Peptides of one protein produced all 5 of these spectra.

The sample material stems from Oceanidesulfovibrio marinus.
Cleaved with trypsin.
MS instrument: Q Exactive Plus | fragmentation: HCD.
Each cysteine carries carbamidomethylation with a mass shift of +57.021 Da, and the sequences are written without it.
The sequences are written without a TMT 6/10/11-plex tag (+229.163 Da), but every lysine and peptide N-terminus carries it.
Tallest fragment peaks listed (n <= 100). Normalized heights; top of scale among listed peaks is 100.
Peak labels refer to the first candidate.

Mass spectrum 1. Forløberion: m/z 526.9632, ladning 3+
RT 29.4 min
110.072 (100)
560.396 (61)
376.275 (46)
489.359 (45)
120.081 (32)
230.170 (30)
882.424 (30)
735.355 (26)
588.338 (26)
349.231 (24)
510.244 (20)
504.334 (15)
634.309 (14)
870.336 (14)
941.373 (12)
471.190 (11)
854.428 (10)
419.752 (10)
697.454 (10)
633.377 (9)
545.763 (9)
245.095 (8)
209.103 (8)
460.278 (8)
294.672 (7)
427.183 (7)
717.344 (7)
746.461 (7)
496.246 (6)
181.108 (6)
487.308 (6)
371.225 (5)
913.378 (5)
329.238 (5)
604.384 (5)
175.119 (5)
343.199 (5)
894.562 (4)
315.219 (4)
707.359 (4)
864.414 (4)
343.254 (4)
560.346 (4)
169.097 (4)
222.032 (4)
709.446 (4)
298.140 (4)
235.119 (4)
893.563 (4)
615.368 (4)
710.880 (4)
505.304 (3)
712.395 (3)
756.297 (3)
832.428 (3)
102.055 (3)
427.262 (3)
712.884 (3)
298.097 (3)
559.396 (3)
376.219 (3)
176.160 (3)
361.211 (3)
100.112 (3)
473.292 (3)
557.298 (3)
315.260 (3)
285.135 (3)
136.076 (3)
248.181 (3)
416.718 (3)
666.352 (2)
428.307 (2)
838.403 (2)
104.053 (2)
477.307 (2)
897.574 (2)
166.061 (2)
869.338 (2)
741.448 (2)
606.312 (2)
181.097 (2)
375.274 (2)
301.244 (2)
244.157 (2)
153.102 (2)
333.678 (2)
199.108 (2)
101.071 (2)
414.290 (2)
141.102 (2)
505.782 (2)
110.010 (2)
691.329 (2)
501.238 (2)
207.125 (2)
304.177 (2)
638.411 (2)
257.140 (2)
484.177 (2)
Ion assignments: 102.055 immonium E; 104.053 immonium M; 110.072 immonium H; 120.081 immonium F; 181.108 int HA-CO; 209.103 int HA; 230.170 intact tag; 257.140 int FH-CO; 285.135 int FH; 349.231 y4++; 361.211 b1; 376.275 y1; 473.292 y6++; 489.359 y2; 501.238 b7-H2O++; 510.244 b7++; 545.763 b8++; 560.396 y3; 606.312 a4; 634.309 b4; 697.454 y4; 707.359 a5; 717.344 b5-H2O; 735.355 b5; 854.428 a6; 864.414 b6-H2O; 882.424 b6
Best match: MGSETFHALK (confidence 99%)

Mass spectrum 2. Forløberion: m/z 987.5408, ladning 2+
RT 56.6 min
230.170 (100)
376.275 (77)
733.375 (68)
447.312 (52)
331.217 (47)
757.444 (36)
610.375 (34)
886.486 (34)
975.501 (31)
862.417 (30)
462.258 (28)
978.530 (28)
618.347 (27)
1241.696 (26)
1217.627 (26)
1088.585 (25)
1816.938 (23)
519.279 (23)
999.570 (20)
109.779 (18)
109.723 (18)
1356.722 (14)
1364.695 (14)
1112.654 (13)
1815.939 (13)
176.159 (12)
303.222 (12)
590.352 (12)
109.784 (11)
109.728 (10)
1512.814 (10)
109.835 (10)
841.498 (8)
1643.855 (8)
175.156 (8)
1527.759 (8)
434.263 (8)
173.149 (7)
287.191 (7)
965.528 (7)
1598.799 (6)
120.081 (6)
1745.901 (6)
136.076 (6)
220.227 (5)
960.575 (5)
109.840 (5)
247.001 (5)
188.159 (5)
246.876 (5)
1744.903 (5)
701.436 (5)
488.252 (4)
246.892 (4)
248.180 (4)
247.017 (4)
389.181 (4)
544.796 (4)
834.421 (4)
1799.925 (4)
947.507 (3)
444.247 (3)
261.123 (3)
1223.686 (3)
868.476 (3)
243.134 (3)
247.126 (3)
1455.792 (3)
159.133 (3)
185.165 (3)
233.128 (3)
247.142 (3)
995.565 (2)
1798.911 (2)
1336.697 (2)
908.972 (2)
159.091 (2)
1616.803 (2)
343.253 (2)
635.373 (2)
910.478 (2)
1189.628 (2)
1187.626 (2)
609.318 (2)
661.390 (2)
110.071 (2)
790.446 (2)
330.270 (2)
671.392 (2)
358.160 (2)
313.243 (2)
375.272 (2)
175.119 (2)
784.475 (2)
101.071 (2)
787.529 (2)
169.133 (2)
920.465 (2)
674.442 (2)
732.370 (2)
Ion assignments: 120.081 immonium F; 136.076 immonium Y; 230.170 intact tag; 243.134 int EL; 303.222 a1; 331.217 b1; 358.160 int DEL; 376.275 y1; 434.263 a2; 444.247 b2-H2O; 447.312 y2; 462.258 b2; 519.279 b3; 590.352 a4; 610.375 y3; 618.347 b4; 733.375 b5; 757.444 y4; 834.421 a6; 862.417 b6; 868.476 y5-H2O; 886.486 y5; 947.507 a7; 975.501 b7; 978.530 precursor-H2O++; 999.570 y6; 1088.585 b8; 1112.654 y7; 1189.628 a9; 1217.627 b9; 1223.686 y8-H2O; 1241.696 y8; 1336.697 a10; 1356.722 y9; 1364.695 b10; 1455.792 y10; 1512.814 y11; 1527.759 b11; 1598.799 b12; 1643.855 y12
Best match: TMGVDELIEFYAK (confidence 99%)

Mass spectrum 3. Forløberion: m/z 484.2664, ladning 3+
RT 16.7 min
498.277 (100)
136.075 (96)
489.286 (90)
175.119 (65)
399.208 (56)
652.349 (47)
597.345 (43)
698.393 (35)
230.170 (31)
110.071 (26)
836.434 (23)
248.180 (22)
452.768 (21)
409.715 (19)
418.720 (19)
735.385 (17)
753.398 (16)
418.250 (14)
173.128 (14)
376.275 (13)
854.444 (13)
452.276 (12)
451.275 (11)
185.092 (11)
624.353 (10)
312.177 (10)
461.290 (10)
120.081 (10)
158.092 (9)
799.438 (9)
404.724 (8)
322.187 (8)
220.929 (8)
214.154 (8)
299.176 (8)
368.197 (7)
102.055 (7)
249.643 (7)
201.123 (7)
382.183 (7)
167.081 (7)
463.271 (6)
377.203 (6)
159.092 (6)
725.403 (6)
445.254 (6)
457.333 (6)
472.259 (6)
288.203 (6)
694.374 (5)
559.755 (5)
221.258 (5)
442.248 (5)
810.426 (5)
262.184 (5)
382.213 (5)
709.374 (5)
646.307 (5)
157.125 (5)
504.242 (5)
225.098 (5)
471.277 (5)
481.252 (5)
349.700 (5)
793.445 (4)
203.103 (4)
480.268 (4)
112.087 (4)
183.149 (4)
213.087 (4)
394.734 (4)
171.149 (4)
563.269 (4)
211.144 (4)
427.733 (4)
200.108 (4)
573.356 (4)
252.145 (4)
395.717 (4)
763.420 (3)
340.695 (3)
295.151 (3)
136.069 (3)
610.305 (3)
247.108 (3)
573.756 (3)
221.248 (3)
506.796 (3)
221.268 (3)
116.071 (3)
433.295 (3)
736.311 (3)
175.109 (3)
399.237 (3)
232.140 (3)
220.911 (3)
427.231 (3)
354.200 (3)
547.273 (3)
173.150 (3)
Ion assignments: 110.071 immonium H; 112.087 immonium R-NH3; 136.075 immonium Y; 158.092 y1-NH3; 173.128 int TV-CO; 175.109 int TT-CO; 175.119 y1; 185.092 int TT-H2O; 200.108 y3++; 201.123 int TV; 203.103 int TT; 225.098 int SH; 230.170 intact tag; 249.643 y4++; 295.151 y2-NH3; 299.176 y5++; 312.177 y2; 340.695 y6-H2O++; 349.700 y6++; 382.183 y3-NH3; 399.208 y3; 418.250 b2; 461.290 a3; 471.277 b3-H2O; 480.268 y4-H2O; 481.252 y4-NH3; 489.286 b3; 498.277 y4; 597.345 y5; 624.353 a4; 652.349 b4; 698.393 y6; 725.403 a5; 735.385 b5-H2O; 753.398 b5; 799.438 y7; 836.434 b6-H2O; 854.444 b6
Best match: TSAYTTVVSHR (confidence 99%)

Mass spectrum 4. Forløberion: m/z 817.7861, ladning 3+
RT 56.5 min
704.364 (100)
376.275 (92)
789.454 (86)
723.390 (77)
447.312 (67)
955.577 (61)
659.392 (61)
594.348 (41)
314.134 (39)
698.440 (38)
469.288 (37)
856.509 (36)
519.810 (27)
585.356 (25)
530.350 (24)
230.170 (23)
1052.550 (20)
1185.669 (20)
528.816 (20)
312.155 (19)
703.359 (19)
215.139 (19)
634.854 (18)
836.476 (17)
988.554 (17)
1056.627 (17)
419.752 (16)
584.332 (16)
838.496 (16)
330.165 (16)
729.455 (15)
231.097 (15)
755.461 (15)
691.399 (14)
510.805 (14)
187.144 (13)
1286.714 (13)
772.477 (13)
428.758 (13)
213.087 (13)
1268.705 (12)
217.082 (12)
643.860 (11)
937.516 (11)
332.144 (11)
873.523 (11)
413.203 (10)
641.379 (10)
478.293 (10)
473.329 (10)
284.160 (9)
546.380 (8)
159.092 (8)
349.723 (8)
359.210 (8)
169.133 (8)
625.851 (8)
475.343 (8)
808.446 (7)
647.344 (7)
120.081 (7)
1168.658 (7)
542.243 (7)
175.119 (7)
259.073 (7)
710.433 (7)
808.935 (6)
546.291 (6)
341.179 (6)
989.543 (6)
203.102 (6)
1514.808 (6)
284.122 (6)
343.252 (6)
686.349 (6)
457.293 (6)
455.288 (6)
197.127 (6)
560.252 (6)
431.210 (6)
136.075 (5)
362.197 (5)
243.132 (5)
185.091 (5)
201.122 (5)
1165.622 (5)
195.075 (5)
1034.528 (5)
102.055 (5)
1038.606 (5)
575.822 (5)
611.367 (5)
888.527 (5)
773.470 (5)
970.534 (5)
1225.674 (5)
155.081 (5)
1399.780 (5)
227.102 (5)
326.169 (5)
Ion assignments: 102.055 immonium E; 230.170 intact tag; 312.155 int VTE-H2O; 314.134 int TET-H2O; 330.165 int VTE; 332.144 int TET; 343.252 b1; 362.197 y4++; 376.275 y1; 431.210 int TVTE; 447.312 y2; 457.293 b2; 530.350 y3-CH4SO; 585.356 b3; 594.348 y3; 659.392 y4-CH4SO; 698.440 b4; 723.390 y4; 755.461 b5; 772.477 y5-CH4SO; 836.476 y5; 838.496 b6-H2O; 856.509 b6; 873.523 y6-CH4SO; 937.516 y6; 955.577 b7; 988.554 y7-CH4SO; 1038.606 b8-H2O; 1052.550 y7; 1056.627 b8; 1165.622 y8; 1185.669 b9; 1268.705 b10-H2O; 1286.714 b10
Best match: LNQIGTVTETLDTIEM[Oxidation]AK (confidence 99%)

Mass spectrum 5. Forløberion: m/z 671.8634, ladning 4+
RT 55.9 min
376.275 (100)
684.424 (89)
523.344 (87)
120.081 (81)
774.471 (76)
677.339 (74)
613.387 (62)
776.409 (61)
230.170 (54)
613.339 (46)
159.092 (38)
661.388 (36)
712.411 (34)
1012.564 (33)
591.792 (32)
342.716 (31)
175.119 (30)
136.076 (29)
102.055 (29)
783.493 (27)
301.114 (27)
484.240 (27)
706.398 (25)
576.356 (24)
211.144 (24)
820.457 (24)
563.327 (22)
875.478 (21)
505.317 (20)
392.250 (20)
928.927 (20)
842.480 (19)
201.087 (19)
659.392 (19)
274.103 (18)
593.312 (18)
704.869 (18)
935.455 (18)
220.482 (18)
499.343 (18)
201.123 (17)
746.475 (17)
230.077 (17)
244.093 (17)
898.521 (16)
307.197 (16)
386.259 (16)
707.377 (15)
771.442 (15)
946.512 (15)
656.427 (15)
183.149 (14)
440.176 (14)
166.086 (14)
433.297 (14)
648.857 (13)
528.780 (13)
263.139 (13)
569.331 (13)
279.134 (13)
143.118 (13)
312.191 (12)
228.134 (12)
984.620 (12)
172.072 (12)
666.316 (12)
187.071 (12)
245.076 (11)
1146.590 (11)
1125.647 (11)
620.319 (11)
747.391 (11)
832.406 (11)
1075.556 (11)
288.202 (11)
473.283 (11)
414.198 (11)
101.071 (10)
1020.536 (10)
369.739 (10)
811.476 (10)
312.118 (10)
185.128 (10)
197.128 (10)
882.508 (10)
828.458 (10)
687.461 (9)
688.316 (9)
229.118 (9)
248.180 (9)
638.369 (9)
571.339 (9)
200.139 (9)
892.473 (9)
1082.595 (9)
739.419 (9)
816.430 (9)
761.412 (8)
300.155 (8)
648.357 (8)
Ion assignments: 102.055 immonium E; 175.119 y1; 230.170 intact tag; 288.202 y2; 300.155 int GEI; 301.114 int NGE; 386.259 b2; 414.198 int INGE; 473.283 y4; 499.343 b3; 613.339 y6-CH4SO; 613.387 b4; 620.319 y5; 656.427 a5; 677.339 y6; 684.424 b5; 712.411 y7-CH4SO; 776.409 y7; 783.493 b6; 811.476 y8-CH4SO; 875.478 y8; 898.521 b7; 946.512 y9; 1012.564 b8; 1075.556 y10; 1082.595 y11-CH4SO; 1125.647 b9; 1146.590 y11
Best match: GVLNAVDNINGEIAEAVVGM[Oxidation]NAIR (confidence 99%)

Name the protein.
Enolase (eno, A0A6P1ZJP1).

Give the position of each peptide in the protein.
GVLNAVDNINGEIAEAVVGMNAIR (63-86), MGSETFHALK (181-190), TMGVDELIEFYAK (262-274), LNQIGTVTETLDTIEMAK (338-355), TSAYTTVVSHR (356-366).

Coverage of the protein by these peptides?
76 of 436 amino acid residues (17%).